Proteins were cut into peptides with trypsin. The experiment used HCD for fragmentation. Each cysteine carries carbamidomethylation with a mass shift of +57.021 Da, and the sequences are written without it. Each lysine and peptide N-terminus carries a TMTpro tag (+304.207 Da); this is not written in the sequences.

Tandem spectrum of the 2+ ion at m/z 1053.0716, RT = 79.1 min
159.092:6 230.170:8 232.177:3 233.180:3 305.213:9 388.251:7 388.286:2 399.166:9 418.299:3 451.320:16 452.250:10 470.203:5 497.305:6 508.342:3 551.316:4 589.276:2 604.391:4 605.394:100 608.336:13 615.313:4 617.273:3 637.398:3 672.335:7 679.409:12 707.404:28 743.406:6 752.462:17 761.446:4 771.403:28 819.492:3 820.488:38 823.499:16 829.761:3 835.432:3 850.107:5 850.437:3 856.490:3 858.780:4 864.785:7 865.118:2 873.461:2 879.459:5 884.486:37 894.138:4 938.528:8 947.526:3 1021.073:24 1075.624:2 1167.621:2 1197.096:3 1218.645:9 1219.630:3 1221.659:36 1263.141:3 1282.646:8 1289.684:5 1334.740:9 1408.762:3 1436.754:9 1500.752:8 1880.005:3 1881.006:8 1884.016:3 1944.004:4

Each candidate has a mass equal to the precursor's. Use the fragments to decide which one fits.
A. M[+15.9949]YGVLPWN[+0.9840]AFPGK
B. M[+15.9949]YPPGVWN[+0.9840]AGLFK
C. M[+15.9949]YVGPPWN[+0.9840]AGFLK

A: M[+15.9949]YGVLPWN[+0.9840]AFPGK. How many b and y ions match? 16 for A, 3 for B and 5 for C.

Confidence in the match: secure
Annotated peaks: 605.394 y3 | 820.488 b5-CH4SO | 884.486 b5 | 1221.659 y8 | 707.404 b4-CH4SO | 771.403 b4 | 1021.073 precursor-CH4SO++ | 752.462 y4 | 823.499 y5 | 451.320 y1 | 608.336 b3-CH4SO | 452.250 b1 | 399.166 internal-PWN[+0.9840] | 1436.754 b10-CH4SO | 305.213 whole tag | 1334.740 y9 | 1218.645 b8-CH4SO | 938.528 y6 | 1282.646 b8 | 1500.752 b10 | 672.335 b3 | 743.406 a4 | 159.092 W immonium | 470.203 internal-PWN[+0.9840]A | 1289.684 b9-CH4SO | 551.316 b2-CH4SO | 615.313 b2 | 617.273 internal-PWN[+0.9840]AF | 508.342 y2 | 856.490 a5 | 1167.621 b7